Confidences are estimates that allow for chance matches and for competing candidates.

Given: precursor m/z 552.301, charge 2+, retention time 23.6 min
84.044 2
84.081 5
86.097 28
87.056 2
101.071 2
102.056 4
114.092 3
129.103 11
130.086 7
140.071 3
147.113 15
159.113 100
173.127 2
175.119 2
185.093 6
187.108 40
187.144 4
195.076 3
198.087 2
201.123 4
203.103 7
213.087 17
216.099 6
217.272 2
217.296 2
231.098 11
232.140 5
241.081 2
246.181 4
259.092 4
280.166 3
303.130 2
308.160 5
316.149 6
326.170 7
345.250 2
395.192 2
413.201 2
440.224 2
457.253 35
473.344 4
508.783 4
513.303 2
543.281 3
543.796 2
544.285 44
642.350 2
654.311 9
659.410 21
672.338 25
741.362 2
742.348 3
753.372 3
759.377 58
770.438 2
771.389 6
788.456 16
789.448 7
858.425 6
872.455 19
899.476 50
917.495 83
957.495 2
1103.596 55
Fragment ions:
- y1 +K, 147.113
- y2 +V, 246.181
- y3 +V, 345.250
- y4 +K, 473.344
- y6 +GE, 659.410
- y7 +E, 788.456
- y8 +E, 917.495
- y9++ +V, 508.783
- b2 +SV, 187.108
- b3 +E, 316.149
- b8, 858.425
- b9 +V, 957.495
- y1-H2O, 129.103
- y1-NH3, 130.086
- y7-H2O, 770.438
- y8-H2O, 899.476
- a2, 159.113
- parent-NH3++, 543.796
- parent, 1103.596
- EE-H2O internal, 241.081
- EE internal, 259.092
- imm. E-H2O, 84.044
- imm. K-NH3, 84.081
- imm. E, 102.056
Best candidate: SVEEGEKVVK (99%)
Mods: none | Monoisotopic mass: 1102.5870 Da | Backbone bonds with an ion: 8 of 9 | Taxon: Homo sapiens | Precursor neutral mass: 1102.587 Da | Residues whose order the peaks leave open: G5-E6
Apparently also in the isolation window: ETLSQSPQGR, 2+, precursor 551.78. Ions: y1 175.119, b2 231.098, y2 232.140, y4 457.253, y5 544.285, y7 759.377, y8 872.455

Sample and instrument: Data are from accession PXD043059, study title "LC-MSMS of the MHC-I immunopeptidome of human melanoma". The sample was prepared from Homo sapiens. The sample: extract: MHC class I immunoprecipitated peptides. No enzymatic digestion preceded the measurement of these peptides. The instrument in this experiment was orbitrap.